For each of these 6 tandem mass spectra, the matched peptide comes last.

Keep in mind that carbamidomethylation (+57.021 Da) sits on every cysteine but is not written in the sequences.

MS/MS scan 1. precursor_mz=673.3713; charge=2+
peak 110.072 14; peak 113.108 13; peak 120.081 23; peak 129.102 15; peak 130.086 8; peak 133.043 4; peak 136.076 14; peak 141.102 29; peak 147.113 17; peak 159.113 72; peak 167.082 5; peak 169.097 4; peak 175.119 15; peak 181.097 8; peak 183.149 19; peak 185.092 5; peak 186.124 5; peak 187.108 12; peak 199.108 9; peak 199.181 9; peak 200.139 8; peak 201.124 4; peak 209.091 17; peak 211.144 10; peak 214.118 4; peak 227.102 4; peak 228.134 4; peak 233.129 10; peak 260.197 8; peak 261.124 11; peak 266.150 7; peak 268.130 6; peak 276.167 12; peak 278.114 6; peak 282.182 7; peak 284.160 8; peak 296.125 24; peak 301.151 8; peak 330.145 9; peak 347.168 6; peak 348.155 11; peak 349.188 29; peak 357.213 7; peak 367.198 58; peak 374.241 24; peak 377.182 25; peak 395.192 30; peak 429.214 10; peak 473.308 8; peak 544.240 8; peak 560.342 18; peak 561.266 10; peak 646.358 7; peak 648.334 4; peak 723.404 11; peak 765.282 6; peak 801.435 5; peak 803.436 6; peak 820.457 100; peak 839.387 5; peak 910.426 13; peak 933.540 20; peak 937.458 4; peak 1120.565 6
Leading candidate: EPSVLPYSVNLK
Reliability: 0.99
Annotated peaks:
peak 110.072 14 "unassigned"; peak 113.108 13 "unassigned"; peak 120.081 23 "unassigned"; peak 129.102 15 "y1-H2O"; peak 130.086 8 "y1-NH3"; peak 133.043 4 "unassigned"; peak 136.076 14 "imm. Y"; peak 141.102 29 "unassigned"; peak 147.113 17 "y1"; peak 159.113 72 "unassigned"; peak 167.082 5 "unassigned"; peak 169.097 4 "unassigned"; peak 175.119 15 "unassigned"; peak 181.097 8 "unassigned"; peak 183.149 19 "unassigned"; peak 185.092 5 "unassigned"; peak 186.124 5 "unassigned"; peak 187.108 12 "unassigned"; peak 199.108 9 "a2"; peak 199.181 9 "unassigned"; peak 200.139 8 "unassigned"; peak 201.124 4 "unassigned"; peak 209.091 17 "b2-H2O"; peak 211.144 10 "unassigned"; peak 214.118 4 "unassigned"; peak 227.102 4 "b2"; peak 228.134 4 "unassigned"; peak 233.129 10 "unassigned"; peak 260.197 8 "y2"; peak 261.124 11 "unassigned"; peak 266.150 7 "internal-PSV-H2O"; peak 268.130 6 "unassigned"; peak 276.167 12 "unassigned"; peak 278.114 6 "unassigned"; peak 282.182 7 "unassigned"; peak 284.160 8 "internal-PSV"; peak 296.125 24 "b3-H2O"; peak 301.151 8 "internal-SVN"; peak 330.145 9 "internal-PYS-H2O"; peak 347.168 6 "unassigned"; peak 348.155 11 "internal-PYS"; peak 349.188 29 "unassigned"; peak 357.213 7 "y3-NH3"; peak 367.198 58 "unassigned"; peak 374.241 24 "y3"; peak 377.182 25 "unassigned"; peak 395.192 30 "b4-H2O"; peak 429.214 10 "unassigned"; peak 473.308 8 "y4"; peak 544.240 8 "unassigned"; peak 560.342 18 "y5"; peak 561.266 10 "internal-PYSVN"; peak 646.358 7 "unassigned"; peak 648.334 4 "unassigned"; peak 723.404 11 "y6"; peak 765.282 6 "unassigned"; peak 801.435 5 "unassigned"; peak 803.436 6 "y7-NH3"; peak 820.457 100 "y7"; peak 839.387 5 "unassigned"; peak 910.426 13 "unassigned"; peak 933.540 20 "y8"; peak 937.458 4 "unassigned"; peak 1120.565 6 "unassigned"

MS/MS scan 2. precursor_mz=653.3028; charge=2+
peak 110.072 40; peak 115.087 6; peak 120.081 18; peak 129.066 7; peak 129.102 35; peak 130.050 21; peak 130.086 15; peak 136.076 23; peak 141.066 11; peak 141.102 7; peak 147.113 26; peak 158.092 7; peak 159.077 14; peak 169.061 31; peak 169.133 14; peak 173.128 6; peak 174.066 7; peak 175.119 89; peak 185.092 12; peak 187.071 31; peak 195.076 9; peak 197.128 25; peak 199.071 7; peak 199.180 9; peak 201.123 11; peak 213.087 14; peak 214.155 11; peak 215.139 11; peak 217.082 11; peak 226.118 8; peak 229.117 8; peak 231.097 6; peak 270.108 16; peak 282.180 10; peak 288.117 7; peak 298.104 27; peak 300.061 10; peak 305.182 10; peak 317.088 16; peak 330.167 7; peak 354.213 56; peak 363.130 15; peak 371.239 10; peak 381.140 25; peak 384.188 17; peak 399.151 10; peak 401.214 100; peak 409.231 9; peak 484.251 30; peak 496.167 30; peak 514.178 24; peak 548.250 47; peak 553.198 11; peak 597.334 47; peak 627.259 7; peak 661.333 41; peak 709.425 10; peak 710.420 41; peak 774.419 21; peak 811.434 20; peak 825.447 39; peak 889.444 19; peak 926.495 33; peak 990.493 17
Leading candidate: EGETDLLM(ox)PER
Reliability: 0.99
Annotated peaks:
peak 110.072 40 "unassigned"; peak 115.087 6 "unassigned"; peak 120.081 18 "unassigned"; peak 129.066 7 "unassigned"; peak 129.102 35 "unassigned"; peak 130.050 21 "unassigned"; peak 130.086 15 "unassigned"; peak 136.076 23 "unassigned"; peak 141.066 11 "unassigned"; peak 141.102 7 "unassigned"; peak 147.113 26 "unassigned"; peak 158.092 7 "y1-NH3"; peak 159.077 14 "a2"; peak 169.061 31 "b2-H2O"; peak 169.133 14 "unassigned"; peak 173.128 6 "unassigned"; peak 174.066 7 "unassigned"; peak 175.119 89 "y1"; peak 185.092 12 "unassigned"; peak 187.071 31 "b2"; peak 195.076 9 "unassigned"; peak 197.128 25 "unassigned"; peak 199.071 7 "unassigned"; peak 199.180 9 "unassigned"; peak 201.123 11 "unassigned"; peak 213.087 14 "unassigned"; peak 214.155 11 "unassigned"; peak 215.139 11 "unassigned"; peak 217.082 11 "unassigned"; peak 226.118 8 "unassigned"; peak 229.117 8 "unassigned"; peak 231.097 6 "unassigned"; peak 270.108 16 "unassigned"; peak 282.180 10 "unassigned"; peak 288.117 7 "a3"; peak 298.104 27 "b3-H2O"; peak 300.061 10 "unassigned"; peak 305.182 10 "unassigned"; peak 317.088 16 "unassigned"; peak 330.167 7 "internal-TDL"; peak 354.213 56 "unassigned"; peak 363.130 15 "unassigned"; peak 371.239 10 "unassigned"; peak 381.140 25 "unassigned"; peak 384.188 17 "y3-NH3"; peak 399.151 10 "b4-H2O"; peak 401.214 100 "y3"; peak 409.231 9 "unassigned"; peak 484.251 30 "y4-CH4SO"; peak 496.167 30 "unassigned"; peak 514.178 24 "b5-H2O"; peak 548.250 47 "y4"; peak 553.198 11 "unassigned"; peak 597.334 47 "y5-CH4SO"; peak 627.259 7 "b6-H2O"; peak 661.333 41 "y5"; peak 709.425 10 "unassigned"; peak 710.420 41 "y6-CH4SO"; peak 774.419 21 "y6"; peak 811.434 20 "unassigned"; peak 825.447 39 "y7-CH4SO"; peak 889.444 19 "y7"; peak 926.495 33 "y8-CH4SO"; peak 990.493 17 "y8"

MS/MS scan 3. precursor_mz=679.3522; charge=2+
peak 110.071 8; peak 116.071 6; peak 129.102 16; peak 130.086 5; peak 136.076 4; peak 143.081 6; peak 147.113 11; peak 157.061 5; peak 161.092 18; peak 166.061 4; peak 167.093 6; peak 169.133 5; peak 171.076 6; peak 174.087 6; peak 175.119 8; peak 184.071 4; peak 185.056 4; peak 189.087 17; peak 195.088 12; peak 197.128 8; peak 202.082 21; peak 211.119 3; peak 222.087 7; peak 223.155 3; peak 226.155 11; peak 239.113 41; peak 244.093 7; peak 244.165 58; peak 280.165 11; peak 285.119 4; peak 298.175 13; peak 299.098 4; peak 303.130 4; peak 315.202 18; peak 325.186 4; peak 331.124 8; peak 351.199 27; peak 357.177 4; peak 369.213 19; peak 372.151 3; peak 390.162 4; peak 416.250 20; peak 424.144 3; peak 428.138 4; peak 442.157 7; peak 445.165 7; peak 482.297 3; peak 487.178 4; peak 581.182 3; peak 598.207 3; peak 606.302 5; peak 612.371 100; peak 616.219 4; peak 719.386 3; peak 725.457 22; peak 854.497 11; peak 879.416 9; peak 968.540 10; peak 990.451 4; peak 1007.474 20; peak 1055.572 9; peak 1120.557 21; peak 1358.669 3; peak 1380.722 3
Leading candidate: TSNSNEIPVTAPK
Reliability: 0.99
Annotated peaks:
peak 110.071 8 "unassigned"; peak 116.071 6 "unassigned"; peak 129.102 16 "y1-H2O"; peak 130.086 5 "y1-NH3"; peak 136.076 4 "unassigned"; peak 143.081 6 "unassigned"; peak 147.113 11 "y1"; peak 157.061 5 "unassigned"; peak 161.092 18 "a2"; peak 166.061 4 "unassigned"; peak 167.093 6 "unassigned"; peak 169.133 5 "internal-PV-CO"; peak 171.076 6 "b2-H2O"; peak 174.087 6 "internal-SN-CO"; peak 175.119 8 "unassigned"; peak 184.071 4 "internal-SN-H2O"; peak 185.056 4 "unassigned"; peak 189.087 17 "b2"; peak 195.088 12 "unassigned"; peak 197.128 8 "internal-PV"; peak 202.082 21 "internal-SN"; peak 211.119 3 "unassigned"; peak 222.087 7 "unassigned"; peak 223.155 3 "unassigned"; peak 226.155 11 "y2-H2O"; peak 239.113 41 "unassigned"; peak 244.093 7 "internal-NE"; peak 244.165 58 "y2"; peak 280.165 11 "unassigned"; peak 285.119 4 "b3-H2O"; peak 298.175 13 "y3-NH3"; peak 299.098 4 "unassigned"; peak 303.130 4 "b3"; peak 315.202 18 "y3"; peak 325.186 4 "unassigned"; peak 331.124 8 "internal-SNE"; peak 351.199 27 "unassigned"; peak 357.177 4 "internal-NEI"; peak 369.213 19 "internal-PVTA"; peak 372.151 3 "b4-H2O"; peak 390.162 4 "b4"; peak 416.250 20 "y4"; peak 424.144 3 "unassigned"; peak 428.138 4 "unassigned"; peak 442.157 7 "unassigned"; peak 445.165 7 "internal-NSNE"; peak 482.297 3 "unassigned"; peak 487.178 4 "b5-NH3"; peak 581.182 3 "unassigned"; peak 598.207 3 "unassigned"; peak 606.302 5 "unassigned"; peak 612.371 100 "y6"; peak 616.219 4 "b6-NH3"; peak 719.386 3 "unassigned"; peak 725.457 22 "y7"; peak 854.497 11 "y8"; peak 879.416 9 "unassigned"; peak 968.540 10 "y9"; peak 990.451 4 "unassigned"; peak 1007.474 20 "unassigned"; peak 1055.572 9 "y10"; peak 1120.557 21 "unassigned"; peak 1358.669 3 "unassigned"; peak 1380.722 3 "unassigned"

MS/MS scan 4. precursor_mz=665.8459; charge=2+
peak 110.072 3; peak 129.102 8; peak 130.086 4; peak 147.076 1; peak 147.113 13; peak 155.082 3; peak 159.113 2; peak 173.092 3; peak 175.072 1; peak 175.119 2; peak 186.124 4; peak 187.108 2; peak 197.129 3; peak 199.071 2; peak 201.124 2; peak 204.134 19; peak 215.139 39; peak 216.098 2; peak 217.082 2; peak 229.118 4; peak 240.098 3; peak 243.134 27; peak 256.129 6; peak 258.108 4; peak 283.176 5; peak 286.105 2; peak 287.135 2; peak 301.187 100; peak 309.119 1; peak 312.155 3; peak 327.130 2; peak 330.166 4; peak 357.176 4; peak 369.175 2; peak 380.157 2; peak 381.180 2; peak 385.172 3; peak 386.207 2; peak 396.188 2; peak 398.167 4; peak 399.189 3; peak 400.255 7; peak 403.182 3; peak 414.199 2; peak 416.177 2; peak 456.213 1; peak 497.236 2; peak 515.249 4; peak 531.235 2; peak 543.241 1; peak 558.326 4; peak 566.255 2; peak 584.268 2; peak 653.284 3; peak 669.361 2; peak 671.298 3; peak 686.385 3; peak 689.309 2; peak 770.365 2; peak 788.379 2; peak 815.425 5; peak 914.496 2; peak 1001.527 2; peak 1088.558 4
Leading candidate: LESSVEQSAVPGK
Reliability: 0.99
Annotated peaks:
peak 110.072 3 "unassigned"; peak 129.102 8 "y1-H2O"; peak 130.086 4 "y1-NH3"; peak 147.076 1 "internal-SS-CO"; peak 147.113 13 "y1"; peak 155.082 3 "internal-PG"; peak 159.113 2 "unassigned"; peak 173.092 3 "unassigned"; peak 175.072 1 "internal-SS"; peak 175.119 2 "unassigned"; peak 186.124 4 "y2-H2O"; peak 187.108 2 "y2-NH3"; peak 197.129 3 "internal-VP"; peak 199.071 2 "internal-ES-H2O"; peak 201.124 2 "internal-VE-CO"; peak 204.134 19 "y2"; peak 215.139 39 "a2"; peak 216.098 2 "internal-QS"; peak 217.082 2 "internal-ES"; peak 229.118 4 "internal-VE"; peak 240.098 3 "internal-EQ-H2O"; peak 243.134 27 "b2"; peak 256.129 6 "unassigned"; peak 258.108 4 "internal-EQ"; peak 283.176 5 "y3-H2O"; peak 286.105 2 "unassigned"; peak 287.135 2 "internal-QSA"; peak 301.187 100 "y3"; peak 309.119 1 "unassigned"; peak 312.155 3 "b3-H2O"; peak 327.130 2 "unassigned"; peak 330.166 4 "b3"; peak 357.176 4 "internal-VEQ"; peak 369.175 2 "unassigned"; peak 380.157 2 "unassigned"; peak 381.180 2 "unassigned"; peak 385.172 3 "unassigned"; peak 386.207 2 "unassigned"; peak 396.188 2 "unassigned"; peak 398.167 4 "unassigned"; peak 399.189 3 "b4-H2O"; peak 400.255 7 "y4"; peak 403.182 3 "internal-ESSV"; peak 414.199 2 "unassigned"; peak 416.177 2 "internal-EQSA"; peak 456.213 1 "unassigned"; peak 497.236 2 "unassigned"; peak 515.249 4 "unassigned"; peak 531.235 2 "unassigned"; peak 543.241 1 "unassigned"; peak 558.326 4 "y6"; peak 566.255 2 "unassigned"; peak 584.268 2 "unassigned"; peak 653.284 3 "unassigned"; peak 669.361 2 "y7-NH3"; peak 671.298 3 "unassigned"; peak 686.385 3 "y7"; peak 689.309 2 "unassigned"; peak 770.365 2 "unassigned"; peak 788.379 2 "unassigned"; peak 815.425 5 "y8"; peak 914.496 2 "y9"; peak 1001.527 2 "y10"; peak 1088.558 4 "y11"

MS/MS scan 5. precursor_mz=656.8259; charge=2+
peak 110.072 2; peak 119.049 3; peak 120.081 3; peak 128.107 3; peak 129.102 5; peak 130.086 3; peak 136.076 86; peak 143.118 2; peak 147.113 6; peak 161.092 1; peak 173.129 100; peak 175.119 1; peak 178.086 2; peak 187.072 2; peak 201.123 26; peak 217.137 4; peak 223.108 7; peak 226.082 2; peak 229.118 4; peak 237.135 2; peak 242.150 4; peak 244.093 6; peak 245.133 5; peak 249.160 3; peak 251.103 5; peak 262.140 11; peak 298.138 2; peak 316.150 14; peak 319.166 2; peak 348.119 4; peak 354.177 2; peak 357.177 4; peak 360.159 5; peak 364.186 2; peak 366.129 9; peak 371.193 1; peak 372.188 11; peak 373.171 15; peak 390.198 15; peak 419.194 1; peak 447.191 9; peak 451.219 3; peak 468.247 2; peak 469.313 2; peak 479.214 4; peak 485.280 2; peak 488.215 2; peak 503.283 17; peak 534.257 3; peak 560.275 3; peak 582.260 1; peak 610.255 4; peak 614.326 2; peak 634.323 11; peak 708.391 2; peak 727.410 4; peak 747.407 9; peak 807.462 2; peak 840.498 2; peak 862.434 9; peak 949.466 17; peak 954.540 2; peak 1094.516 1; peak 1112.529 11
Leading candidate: SLYSDLMIQDK
Reliability: 0.99
Annotated peaks:
peak 110.072 2 "unassigned"; peak 119.049 3 "unassigned"; peak 120.081 3 "unassigned"; peak 128.107 3 "unassigned"; peak 129.102 5 "y1-H2O"; peak 130.086 3 "y1-NH3"; peak 136.076 86 "imm. Y"; peak 143.118 2 "unassigned"; peak 147.113 6 "y1"; peak 161.092 1 "unassigned"; peak 173.129 100 "a2"; peak 175.119 1 "unassigned"; peak 178.086 2 "unassigned"; peak 187.072 2 "unassigned"; peak 201.123 26 "b2"; peak 217.137 4 "internal-LM-CO"; peak 223.108 7 "internal-YS-CO"; peak 226.082 2 "unassigned"; peak 229.118 4 "internal-DL"; peak 237.135 2 "unassigned"; peak 242.150 4 "internal-IQ"; peak 244.093 6 "internal-QD"; peak 245.133 5 "internal-LM"; peak 249.160 3 "unassigned"; peak 251.103 5 "internal-YS"; peak 262.140 11 "y2"; peak 298.138 2 "internal-SDL-H2O"; peak 316.150 14 "internal-SDL"; peak 319.166 2 "unassigned"; peak 348.119 4 "internal-YSD-H2O"; peak 354.177 2 "unassigned"; peak 357.177 4 "internal-IQD"; peak 360.159 5 "internal-DLM"; peak 364.186 2 "b3"; peak 366.129 9 "internal-YSD"; peak 371.193 1 "unassigned"; peak 372.188 11 "y3-H2O"; peak 373.171 15 "y3-NH3"; peak 390.198 15 "y3"; peak 419.194 1 "unassigned"; peak 447.191 9 "internal-SDLM"; peak 451.219 3 "b4"; peak 468.247 2 "unassigned"; peak 469.313 2 "unassigned"; peak 479.214 4 "internal-LYSD"; peak 485.280 2 "unassigned"; peak 488.215 2 "internal-MIQD"; peak 503.283 17 "y4"; peak 534.257 3 "unassigned"; peak 560.275 3 "unassigned"; peak 582.260 1 "unassigned"; peak 610.255 4 "unassigned"; peak 614.326 2 "unassigned"; peak 634.323 11 "y5"; peak 708.391 2 "unassigned"; peak 727.410 4 "unassigned"; peak 747.407 9 "y6"; peak 807.462 2 "unassigned"; peak 840.498 2 "unassigned"; peak 862.434 9 "y7"; peak 949.466 17 "y8"; peak 954.540 2 "unassigned"; peak 1094.516 1 "y9-H2O"; peak 1112.529 11 "y9"

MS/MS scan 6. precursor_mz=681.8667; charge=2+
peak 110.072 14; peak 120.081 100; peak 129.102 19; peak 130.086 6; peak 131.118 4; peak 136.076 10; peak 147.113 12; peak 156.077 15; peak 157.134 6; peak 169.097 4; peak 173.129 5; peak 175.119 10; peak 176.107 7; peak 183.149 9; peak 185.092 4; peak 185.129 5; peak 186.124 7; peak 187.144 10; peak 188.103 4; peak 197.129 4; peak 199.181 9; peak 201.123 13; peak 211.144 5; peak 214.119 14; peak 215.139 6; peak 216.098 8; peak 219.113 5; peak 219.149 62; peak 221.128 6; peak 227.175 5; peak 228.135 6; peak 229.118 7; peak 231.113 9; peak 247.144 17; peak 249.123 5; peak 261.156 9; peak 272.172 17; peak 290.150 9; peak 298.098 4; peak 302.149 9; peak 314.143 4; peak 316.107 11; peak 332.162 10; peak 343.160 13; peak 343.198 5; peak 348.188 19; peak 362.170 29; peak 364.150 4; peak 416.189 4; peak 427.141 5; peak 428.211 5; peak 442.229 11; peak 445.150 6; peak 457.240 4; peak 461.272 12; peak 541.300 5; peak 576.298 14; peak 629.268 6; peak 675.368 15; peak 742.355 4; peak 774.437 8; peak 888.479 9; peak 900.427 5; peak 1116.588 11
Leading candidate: FVDLNVVDISNK
Reliability: 0.99
Annotated peaks:
peak 110.072 14 "unassigned"; peak 120.081 100 "imm. F"; peak 129.102 19 "y1-H2O"; peak 130.086 6 "y1-NH3"; peak 131.118 4 "unassigned"; peak 136.076 10 "unassigned"; peak 147.113 12 "y1"; peak 156.077 15 "unassigned"; peak 157.134 6 "unassigned"; peak 169.097 4 "unassigned"; peak 173.129 5 "internal-IS-CO"; peak 175.119 10 "unassigned"; peak 176.107 7 "unassigned"; peak 183.149 9 "unassigned"; peak 185.092 4 "unassigned"; peak 185.129 5 "unassigned"; peak 186.124 7 "internal-NV-CO"; peak 187.144 10 "unassigned"; peak 188.103 4 "unassigned"; peak 197.129 4 "unassigned"; peak 199.181 9 "unassigned"; peak 201.123 13 "internal-IS"; peak 211.144 5 "unassigned"; peak 214.119 14 "internal-NV"; peak 215.139 6 "unassigned"; peak 216.098 8 "unassigned"; peak 219.113 5 "unassigned"; peak 219.149 62 "a2"; peak 221.128 6 "unassigned"; peak 227.175 5 "unassigned"; peak 228.135 6 "internal-LN"; peak 229.118 7 "internal-DL"; peak 231.113 9 "unassigned"; peak 247.144 17 "b2"; peak 249.123 5 "unassigned"; peak 261.156 9 "y2"; peak 272.172 17 "unassigned"; peak 290.150 9 "unassigned"; peak 298.098 4 "unassigned"; peak 302.149 9 "unassigned"; peak 314.143 4 "unassigned"; peak 316.107 11 "unassigned"; peak 332.162 10 "unassigned"; peak 343.160 13 "internal-DLN"; peak 343.198 5 "unassigned"; peak 348.188 19 "y3"; peak 362.170 29 "b3"; peak 364.150 4 "unassigned"; peak 416.189 4 "unassigned"; peak 427.141 5 "unassigned"; peak 428.211 5 "internal-NVVD"; peak 442.229 11 "internal-VDLN"; peak 445.150 6 "unassigned"; peak 457.240 4 "b4-H2O"; peak 461.272 12 "y4"; peak 541.300 5 "unassigned"; peak 576.298 14 "y5"; peak 629.268 6 "unassigned"; peak 675.368 15 "y6"; peak 742.355 4 "unassigned"; peak 774.437 8 "y7"; peak 888.479 9 "y8"; peak 900.427 5 "unassigned"; peak 1116.588 11 "y10"

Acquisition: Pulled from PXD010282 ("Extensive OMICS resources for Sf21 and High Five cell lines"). The study covers Spodoptera frugiperda and Trichoplusia ni. The digesting enzyme was trypsin. Where isotope peaks gave a fragment's charge, it was converted to its singly charged m/z.